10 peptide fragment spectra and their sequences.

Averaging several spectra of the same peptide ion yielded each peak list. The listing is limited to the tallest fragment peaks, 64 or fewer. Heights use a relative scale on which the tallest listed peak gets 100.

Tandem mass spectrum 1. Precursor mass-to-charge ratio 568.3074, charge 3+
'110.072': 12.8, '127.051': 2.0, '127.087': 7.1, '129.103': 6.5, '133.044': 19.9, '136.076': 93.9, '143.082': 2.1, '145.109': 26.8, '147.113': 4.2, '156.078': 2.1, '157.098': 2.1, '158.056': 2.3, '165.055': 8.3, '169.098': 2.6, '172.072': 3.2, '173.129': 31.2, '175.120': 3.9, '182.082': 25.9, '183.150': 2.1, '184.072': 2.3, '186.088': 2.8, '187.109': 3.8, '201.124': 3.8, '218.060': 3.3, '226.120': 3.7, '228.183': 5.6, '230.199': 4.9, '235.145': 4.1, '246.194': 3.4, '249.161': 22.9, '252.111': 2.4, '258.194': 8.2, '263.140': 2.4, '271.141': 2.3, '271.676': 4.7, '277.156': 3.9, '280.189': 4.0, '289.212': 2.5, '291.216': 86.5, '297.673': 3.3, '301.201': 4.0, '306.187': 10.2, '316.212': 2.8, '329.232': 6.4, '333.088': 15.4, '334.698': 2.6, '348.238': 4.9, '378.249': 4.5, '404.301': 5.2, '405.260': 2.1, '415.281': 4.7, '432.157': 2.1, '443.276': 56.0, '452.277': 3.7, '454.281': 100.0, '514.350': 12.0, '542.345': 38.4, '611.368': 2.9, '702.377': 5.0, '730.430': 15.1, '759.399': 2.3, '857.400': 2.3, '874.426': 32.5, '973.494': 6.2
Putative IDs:
1) [iTRAQ4plex]-IANVC[Carbamidomethyl]GDVYIYK[iTRAQ4plex]: secure, 99%
Annotation: y1 291.216; y2 454.281; y4 730.430; b1 258.194; b2 329.232; b3 443.276; b4 542.345; b5 702.377; b6 759.399; b7 874.426; b8 973.494; b7-NH3 857.400; a1 230.199; a3 415.281; a4 514.350; internal-AN 186.088; internal-C[Carbamidomethyl]G 218.060; internal-VY-CO 235.145; internal-YI-CO 249.161; internal-VY 263.140; internal-YI 277.156; internal-C[Carbamidomethyl]GD 333.088; internal-VC[Carbamidomethyl]GD 432.157; immonium C(cam) 133.044; immonium Y 136.076; whole tag 145.109

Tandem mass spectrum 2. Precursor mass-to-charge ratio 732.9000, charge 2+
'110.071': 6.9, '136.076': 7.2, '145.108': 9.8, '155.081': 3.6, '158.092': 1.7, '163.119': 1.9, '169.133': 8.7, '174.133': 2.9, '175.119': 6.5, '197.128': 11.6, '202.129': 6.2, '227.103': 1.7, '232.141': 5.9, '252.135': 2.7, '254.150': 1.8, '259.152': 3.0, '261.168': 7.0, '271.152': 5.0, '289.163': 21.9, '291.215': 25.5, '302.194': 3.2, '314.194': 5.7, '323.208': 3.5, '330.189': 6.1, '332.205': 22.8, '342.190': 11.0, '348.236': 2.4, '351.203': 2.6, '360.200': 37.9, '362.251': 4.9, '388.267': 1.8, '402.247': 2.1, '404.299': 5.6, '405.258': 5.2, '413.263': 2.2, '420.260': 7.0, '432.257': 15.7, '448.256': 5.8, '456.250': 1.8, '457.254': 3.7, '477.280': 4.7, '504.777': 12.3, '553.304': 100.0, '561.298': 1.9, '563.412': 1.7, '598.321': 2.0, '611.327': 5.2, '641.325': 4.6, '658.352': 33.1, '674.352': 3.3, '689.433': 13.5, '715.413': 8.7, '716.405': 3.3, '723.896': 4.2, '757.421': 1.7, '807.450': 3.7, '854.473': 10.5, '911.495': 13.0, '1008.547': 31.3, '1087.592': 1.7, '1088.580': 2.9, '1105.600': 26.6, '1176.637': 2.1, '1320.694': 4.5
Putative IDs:
1) [iTRAQ4plex]-GSAPPGPVPEGSIR: secure, 99%
Annotation: y1 175.119; y4 432.257; y5 561.298; y6 658.352; y7 757.421; y8 854.473; y9 911.495; y9(2+) 456.250; y10 1008.547; y10(2+) 504.777; y11 1105.600; y11(2+) 553.304; y12 1176.637; b1 202.129; b2 289.163; b3 360.200; b4 457.254; b6 611.327; b8 807.450; y1-NH3 158.092; y6-NH3 641.325; y11-H2O 1087.592; y11-NH3 1088.580; b2-H2O 271.152; b3-H2O 342.190; a1 174.133; a2 261.168; a3 332.205; precursor-H2O(2+) 723.896; internal-PG 155.081; internal-PV-CO 169.133; internal-PV 197.128; internal-PE 227.103; internal-PPG 252.135; internal-GPV 254.150; internal-PGPV 351.203; internal-PPGPV 448.256; whole tag 145.108

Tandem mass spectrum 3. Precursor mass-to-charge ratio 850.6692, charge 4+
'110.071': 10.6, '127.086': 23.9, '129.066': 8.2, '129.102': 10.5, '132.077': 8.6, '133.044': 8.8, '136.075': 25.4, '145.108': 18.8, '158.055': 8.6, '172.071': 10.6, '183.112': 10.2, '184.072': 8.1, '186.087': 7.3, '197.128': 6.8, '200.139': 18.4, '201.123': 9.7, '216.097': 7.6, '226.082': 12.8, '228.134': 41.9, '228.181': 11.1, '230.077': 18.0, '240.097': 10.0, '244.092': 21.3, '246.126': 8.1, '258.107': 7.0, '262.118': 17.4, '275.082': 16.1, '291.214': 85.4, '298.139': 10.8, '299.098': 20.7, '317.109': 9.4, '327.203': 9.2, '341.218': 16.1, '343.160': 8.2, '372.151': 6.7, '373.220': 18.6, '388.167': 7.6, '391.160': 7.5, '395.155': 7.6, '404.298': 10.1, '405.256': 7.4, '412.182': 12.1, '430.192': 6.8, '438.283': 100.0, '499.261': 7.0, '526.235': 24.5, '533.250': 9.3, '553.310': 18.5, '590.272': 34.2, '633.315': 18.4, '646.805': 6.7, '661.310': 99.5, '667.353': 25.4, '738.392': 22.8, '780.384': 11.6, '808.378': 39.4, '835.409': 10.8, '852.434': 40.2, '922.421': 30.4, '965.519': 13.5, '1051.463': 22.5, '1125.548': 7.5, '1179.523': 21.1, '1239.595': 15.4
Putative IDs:
1) [iTRAQ4plex]-LDC[Carbamidomethyl]GAFNEQINDSLLNLVNC[Carbamidomethyl]INANDFK[iTRAQ4plex]: secure, 99%
Annotation: y1 291.214; y2 438.283; y3 553.310; y4 667.353; y5 738.392; y6 852.434; y7 965.519; y8 1125.548; y9 1239.595; b2 373.220; b3 533.250; b4 590.272; b5 661.310; b6 808.378; b7 922.421; b8 1051.463; b9 1179.523; y6-NH3 835.409; a5 633.315; a6 780.384; internal-GA 129.066; internal-SL-H2O 183.112; internal-NA 186.087; internal-IN-CO 200.139; internal-SL 201.123; internal-NE-CO 216.097; internal-NE-H2O 226.082; internal-IN 228.134; internal-ND 230.077; internal-EQ-H2O 240.097; internal-NE 244.092; internal-EQ 258.107; internal-FN 262.118; internal-NC[Carbamidomethyl] 275.082; internal-NDS-H2O 299.098; internal-NDS 317.109; internal-NLV 327.203; internal-LLN 341.218; internal-IND 343.160; internal-NEQ 372.151; internal-NC[Carbamidomethyl]I 388.167; internal-FNE 391.160; internal-INDS 430.192; immonium C(cam) 133.044; whole tag 145.108

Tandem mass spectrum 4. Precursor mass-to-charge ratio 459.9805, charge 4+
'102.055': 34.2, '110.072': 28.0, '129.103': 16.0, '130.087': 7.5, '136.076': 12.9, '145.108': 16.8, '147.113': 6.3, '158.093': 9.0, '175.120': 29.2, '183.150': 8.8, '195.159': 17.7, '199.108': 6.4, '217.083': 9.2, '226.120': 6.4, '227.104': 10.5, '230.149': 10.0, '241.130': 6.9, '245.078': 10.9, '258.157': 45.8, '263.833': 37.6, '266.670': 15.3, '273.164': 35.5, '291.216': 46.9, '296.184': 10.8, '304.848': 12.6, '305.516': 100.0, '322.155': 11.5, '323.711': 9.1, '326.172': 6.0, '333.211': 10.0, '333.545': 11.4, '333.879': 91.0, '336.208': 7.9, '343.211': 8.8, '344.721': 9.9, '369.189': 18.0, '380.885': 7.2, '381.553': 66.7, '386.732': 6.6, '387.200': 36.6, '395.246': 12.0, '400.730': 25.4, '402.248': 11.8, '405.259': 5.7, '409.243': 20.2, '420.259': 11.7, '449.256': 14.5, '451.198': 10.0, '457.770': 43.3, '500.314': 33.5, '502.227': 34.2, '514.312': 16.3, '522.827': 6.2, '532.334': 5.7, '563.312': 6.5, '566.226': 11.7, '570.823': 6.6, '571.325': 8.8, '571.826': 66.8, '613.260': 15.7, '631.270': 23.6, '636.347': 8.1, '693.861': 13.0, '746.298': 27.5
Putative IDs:
1) [iTRAQ4plex]-K[iTRAQ4plex]DREPIDEDEM[Oxidation]R: secure, 99%
Annotation: y1 175.120; y2 322.155; y3 451.198; y4 566.226; b2 532.334; b2(2+) 266.670; b3(2+) 344.721; b3(3+) 230.149; b4(2+) 409.243; b4(3+) 273.164; b5(2+) 457.770; b5(3+) 305.516; b6(2+) 514.312; b6(3+) 343.211; b7(2+) 571.826; b7(3+) 381.553; b8(2+) 636.347; b9(2+) 693.861; y1-NH3 158.093; y3-CH4SO 387.200; y4-CH4SO 502.227; y5-CH4SO 631.270; y6-CH4SO 746.298; b2-NH3(2+) 258.157; b3-NH3(2+) 336.208; b4-NH3(2+) 400.730; b5-NH3(2+) 449.256; b7-NH3(2+) 563.312; internal-EP-CO 199.108; internal-DE-CO 217.083; internal-EP 227.104; internal-DE 245.078; internal-PID 326.172; immonium E 102.055; whole tag 145.108

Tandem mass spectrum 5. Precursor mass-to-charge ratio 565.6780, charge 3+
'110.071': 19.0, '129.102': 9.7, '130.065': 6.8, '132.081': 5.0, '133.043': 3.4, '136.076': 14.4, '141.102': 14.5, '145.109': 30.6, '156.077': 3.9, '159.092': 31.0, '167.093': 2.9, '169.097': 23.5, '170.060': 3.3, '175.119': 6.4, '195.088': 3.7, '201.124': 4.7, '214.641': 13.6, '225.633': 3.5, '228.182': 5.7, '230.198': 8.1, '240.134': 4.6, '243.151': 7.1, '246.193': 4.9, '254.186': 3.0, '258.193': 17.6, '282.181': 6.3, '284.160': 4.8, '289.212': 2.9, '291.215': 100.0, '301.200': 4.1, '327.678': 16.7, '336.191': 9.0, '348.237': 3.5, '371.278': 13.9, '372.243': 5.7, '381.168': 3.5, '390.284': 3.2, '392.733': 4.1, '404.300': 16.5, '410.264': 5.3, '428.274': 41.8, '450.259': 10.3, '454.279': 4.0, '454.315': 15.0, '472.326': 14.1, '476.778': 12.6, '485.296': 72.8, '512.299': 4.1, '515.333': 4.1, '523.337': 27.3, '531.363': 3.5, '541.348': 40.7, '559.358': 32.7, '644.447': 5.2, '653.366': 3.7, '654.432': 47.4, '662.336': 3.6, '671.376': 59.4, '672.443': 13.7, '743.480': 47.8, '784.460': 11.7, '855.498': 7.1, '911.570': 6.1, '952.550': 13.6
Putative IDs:
1) [iTRAQ4plex]-IITSIAPAIWGHK[iTRAQ4plex]: secure, 99%
Annotation: y1 291.215; y2 428.274; y2(2+) 214.641; y3 485.296; y3(2+) 243.151; y4 671.376; y4(2+) 336.191; y5 784.460; y5(2+) 392.733; y6 855.498; y7 952.550; y7(2+) 476.778; y8(2+) 512.299; b1 258.193; b2 371.278; b3 472.326; b4 559.358; b5 672.443; b6 743.480; b8 911.570; y2-H2O 410.264; y4-H2O 653.366; y4-NH3(2+) 327.678; b3-H2O 454.315; b4-H2O 541.348; b5-H2O 654.432; a1 230.198; a4 531.363; a5 644.447; internal-AP-CO 141.102; internal-GH-CO 167.093; internal-AP 169.097; internal-GH 195.088; internal-SI 201.124; internal-APA 240.134; internal-IAP 282.181; internal-WGH 381.168; internal-PAIWGH 662.336; immonium H 110.071; immonium W 159.092; whole tag 145.109

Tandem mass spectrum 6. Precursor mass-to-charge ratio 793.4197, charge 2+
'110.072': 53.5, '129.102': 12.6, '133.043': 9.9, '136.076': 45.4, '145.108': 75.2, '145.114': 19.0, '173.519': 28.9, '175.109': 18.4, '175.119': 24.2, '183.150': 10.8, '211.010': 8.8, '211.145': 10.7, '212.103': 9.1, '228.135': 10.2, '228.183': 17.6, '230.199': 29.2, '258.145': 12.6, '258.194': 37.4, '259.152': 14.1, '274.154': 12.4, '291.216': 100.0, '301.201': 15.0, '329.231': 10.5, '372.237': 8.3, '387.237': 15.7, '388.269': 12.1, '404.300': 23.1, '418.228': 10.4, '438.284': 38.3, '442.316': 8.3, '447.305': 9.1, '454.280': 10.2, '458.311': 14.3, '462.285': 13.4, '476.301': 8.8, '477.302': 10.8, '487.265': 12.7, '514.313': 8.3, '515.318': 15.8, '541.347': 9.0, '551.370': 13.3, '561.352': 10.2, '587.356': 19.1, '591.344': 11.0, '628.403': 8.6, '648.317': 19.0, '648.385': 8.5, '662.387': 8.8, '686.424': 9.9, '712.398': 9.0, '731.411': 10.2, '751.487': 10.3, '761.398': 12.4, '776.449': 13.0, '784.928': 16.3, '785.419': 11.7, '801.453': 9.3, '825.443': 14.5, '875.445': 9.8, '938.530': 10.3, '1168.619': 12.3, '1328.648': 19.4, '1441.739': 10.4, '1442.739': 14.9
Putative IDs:
1) [iTRAQ4plex]-IC[Carbamidomethyl]TELNC[Carbamidomethyl]LFK[iTRAQ4plex]: secure, 99%
Annotation: y1 291.216; y2 438.284; y3 551.370; y5 825.443; y6 938.530; y8 1168.619; y9 1328.648; b1 258.194; b2 418.228; b4 648.317; b5 761.398; b6 875.445; a1 230.199; immonium C(cam) 133.043; whole tag 145.108

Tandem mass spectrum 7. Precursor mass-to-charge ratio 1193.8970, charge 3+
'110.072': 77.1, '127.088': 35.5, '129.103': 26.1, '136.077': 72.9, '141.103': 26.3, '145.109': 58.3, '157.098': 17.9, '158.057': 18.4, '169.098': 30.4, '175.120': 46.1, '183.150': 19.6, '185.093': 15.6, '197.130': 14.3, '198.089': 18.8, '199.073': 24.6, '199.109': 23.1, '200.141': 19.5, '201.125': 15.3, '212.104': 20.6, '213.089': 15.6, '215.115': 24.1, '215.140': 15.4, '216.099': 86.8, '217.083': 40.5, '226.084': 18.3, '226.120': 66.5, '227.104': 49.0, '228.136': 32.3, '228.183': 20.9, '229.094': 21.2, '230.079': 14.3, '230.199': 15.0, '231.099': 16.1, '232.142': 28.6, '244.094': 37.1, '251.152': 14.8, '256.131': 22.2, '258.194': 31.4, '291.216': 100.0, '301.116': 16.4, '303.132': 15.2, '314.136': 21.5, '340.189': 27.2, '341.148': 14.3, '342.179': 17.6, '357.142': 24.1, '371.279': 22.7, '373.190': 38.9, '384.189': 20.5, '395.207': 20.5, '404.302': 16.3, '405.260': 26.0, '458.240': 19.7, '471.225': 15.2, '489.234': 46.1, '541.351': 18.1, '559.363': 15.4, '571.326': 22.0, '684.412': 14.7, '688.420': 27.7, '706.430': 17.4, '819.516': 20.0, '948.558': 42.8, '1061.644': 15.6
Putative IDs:
1) [iTRAQ4plex]-LITSFLELHC[Carbamidomethyl]LESPTELSQSSDSEAGDPASQS: probable, 90%
Annotation: y5 489.234; b1 258.194; b2 371.279; b4 559.363; b5 706.430; b6 819.516; b7 948.558; b8 1061.644; y2-H2O 216.099; y2-NH3 217.083; y3-H2O 303.132; y5-H2O 471.225; b4-H2O 541.351; b5-H2O 688.420; a1 230.199; internal-AGD 244.094; internal-PAS 256.131; internal-ESP 314.136; internal-AGDP 341.148; internal-PASQ 384.189; immonium H 110.072; whole tag 145.109

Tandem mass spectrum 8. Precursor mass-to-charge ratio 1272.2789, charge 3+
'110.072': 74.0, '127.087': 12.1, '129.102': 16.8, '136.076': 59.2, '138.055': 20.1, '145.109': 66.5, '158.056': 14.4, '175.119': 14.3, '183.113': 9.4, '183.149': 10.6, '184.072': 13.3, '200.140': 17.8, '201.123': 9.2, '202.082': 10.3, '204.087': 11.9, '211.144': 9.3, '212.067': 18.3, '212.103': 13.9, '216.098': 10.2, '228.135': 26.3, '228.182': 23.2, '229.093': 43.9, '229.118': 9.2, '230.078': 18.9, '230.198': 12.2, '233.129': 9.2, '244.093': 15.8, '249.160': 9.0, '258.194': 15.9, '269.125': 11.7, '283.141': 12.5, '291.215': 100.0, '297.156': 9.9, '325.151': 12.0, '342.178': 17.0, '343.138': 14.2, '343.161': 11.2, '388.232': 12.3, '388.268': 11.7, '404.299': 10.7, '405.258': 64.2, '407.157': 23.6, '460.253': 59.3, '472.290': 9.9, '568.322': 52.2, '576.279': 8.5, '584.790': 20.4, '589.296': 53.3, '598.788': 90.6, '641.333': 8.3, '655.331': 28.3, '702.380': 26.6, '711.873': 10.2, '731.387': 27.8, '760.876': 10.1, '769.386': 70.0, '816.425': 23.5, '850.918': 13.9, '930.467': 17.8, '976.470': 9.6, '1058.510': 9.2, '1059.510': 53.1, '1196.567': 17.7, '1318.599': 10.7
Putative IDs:
1) [iTRAQ4plex]-ISDEINNEHILDYINNIDNINNNMNYYNK[iTRAQ4plex]: secure, 99%
Annotation: y1 291.215; y2 405.258; y3 568.322; y4 731.387; y6 976.470; y9 1318.599; b1 258.194; b3 460.253; b4 589.296; b5 702.380; b6 816.425; b7 930.467; b8 1059.510; b9 1196.567; b9(2+) 598.788; b10(2+) 655.331; b11(2+) 711.873; b12(2+) 769.386; b13(2+) 850.918; y2-NH3 388.232; b12-NH3(2+) 760.876; a1 230.198; internal-IN-CO 200.140; internal-LD-CO 201.123; internal-DN-CO 202.082; internal-NE-CO 216.098; internal-IN 228.135; internal-NN 229.093; internal-LD 229.118; internal-DN 230.078; internal-NE 244.093; internal-INN 342.178; internal-NNN 343.138; internal-NID 343.161; immonium H 110.072; immonium Y 136.076; whole tag 145.109

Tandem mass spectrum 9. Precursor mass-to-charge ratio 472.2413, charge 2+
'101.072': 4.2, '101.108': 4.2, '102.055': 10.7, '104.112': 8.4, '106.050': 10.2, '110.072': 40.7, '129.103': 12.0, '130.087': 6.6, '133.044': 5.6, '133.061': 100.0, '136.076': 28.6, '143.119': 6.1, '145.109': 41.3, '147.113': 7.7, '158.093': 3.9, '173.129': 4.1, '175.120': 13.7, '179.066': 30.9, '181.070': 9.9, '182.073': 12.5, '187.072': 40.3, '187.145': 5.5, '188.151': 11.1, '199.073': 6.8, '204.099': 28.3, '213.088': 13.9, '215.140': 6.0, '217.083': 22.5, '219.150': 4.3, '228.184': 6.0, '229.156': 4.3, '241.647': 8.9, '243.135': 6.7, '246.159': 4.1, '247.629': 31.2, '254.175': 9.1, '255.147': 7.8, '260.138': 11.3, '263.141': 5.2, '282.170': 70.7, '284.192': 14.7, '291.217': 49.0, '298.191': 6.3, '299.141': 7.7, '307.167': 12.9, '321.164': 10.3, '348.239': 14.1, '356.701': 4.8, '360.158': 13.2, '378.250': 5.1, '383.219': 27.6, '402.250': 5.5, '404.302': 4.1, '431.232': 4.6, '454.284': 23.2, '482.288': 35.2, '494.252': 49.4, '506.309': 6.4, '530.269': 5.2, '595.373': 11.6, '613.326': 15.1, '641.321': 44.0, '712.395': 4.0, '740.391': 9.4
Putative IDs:
1) [iTRAQ4plex]-HPDFVAN: secure, 99%
Annotation: y1 133.061; y2 204.099; b1 282.170; b3 494.252; b4 641.321; b4(2+) 321.164; b5 740.391; y2-NH3 187.072; a1 254.175; a4 613.326; a5 712.395; internal-PDF 360.158; internal-PDFVA 530.269; immonium H 110.072; whole tag 145.109

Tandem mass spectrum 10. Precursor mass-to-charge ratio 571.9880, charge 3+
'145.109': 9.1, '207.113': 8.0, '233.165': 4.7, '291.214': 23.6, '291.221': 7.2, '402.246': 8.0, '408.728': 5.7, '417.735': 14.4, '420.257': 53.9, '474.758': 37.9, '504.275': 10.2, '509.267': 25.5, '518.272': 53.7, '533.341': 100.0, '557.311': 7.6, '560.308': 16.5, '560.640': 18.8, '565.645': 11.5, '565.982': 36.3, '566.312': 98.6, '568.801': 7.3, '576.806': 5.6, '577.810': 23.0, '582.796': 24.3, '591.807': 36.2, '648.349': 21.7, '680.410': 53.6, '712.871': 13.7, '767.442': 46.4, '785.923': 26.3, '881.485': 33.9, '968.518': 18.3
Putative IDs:
1) [iTRAQ4plex]-K[iTRAQ4plex]NNTSNSFLEK[iTRAQ4plex]: secure, 99%
Annotation: y1 291.214; y2 420.257; y3 533.341; y4 680.410; y5 767.442; y6 881.485; y7 968.518; y2-H2O 402.246; b5-NH3(2+) 408.728; b7-NH3(2+) 509.267; b8-NH3(2+) 582.796; precursor-H2O(3+) 565.982; precursor-NH3(3+) 566.312; whole tag 145.109

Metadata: The biological source of the sample is Plasmodium falciparum. Fragmentation technique: HCD.